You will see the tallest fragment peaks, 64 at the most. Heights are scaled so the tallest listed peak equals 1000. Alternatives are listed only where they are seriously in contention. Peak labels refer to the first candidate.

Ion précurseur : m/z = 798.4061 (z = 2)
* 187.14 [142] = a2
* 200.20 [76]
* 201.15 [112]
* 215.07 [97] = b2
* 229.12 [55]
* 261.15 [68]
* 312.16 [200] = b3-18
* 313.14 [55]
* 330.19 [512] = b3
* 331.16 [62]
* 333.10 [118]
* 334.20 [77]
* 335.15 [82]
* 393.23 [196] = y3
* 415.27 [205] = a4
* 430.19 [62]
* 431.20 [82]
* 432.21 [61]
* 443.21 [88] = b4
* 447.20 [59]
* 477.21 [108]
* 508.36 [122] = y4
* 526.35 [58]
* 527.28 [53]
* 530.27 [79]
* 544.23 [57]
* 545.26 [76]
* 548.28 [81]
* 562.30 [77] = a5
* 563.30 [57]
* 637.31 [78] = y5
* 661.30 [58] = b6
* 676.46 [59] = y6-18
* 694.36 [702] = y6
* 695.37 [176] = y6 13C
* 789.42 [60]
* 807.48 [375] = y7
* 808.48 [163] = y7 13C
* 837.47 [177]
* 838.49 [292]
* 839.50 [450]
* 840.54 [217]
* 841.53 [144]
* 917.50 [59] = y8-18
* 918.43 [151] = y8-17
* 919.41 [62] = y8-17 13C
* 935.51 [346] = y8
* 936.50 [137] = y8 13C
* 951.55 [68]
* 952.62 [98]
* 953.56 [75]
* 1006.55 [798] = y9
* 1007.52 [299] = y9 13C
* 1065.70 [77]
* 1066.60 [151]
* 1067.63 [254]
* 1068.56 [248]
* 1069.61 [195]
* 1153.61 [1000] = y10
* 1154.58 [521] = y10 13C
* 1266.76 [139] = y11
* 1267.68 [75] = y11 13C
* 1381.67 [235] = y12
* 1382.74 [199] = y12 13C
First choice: ITDIFAQLGEDAFR
How sure: 99%
Other possibilities: none
Modified residues: none; Chemical formula: C72H110N18O23; Calculated monoisotopic mass: 1594.7991 Da; Error: -0.9 ppm; Explained intensity: 64%; Bond coverage: 10 of 13; Neutral mass: 1594.798 Da

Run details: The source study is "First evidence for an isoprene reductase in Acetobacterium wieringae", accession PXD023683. Sample details: organism: enrichment culture (Acetobacterium wieringae and Comamonas sp.); material: cells; medium: H2/bicarbonate minimal medium; treatment: no isoprene; time: 10 days. Protein cleavage by trypsin. For these measurements the instrument was Orbitrap Fusion Lumos and fragmentation was done by HCD. Fragment masses are of low resolution, good to about 0.5 m/z.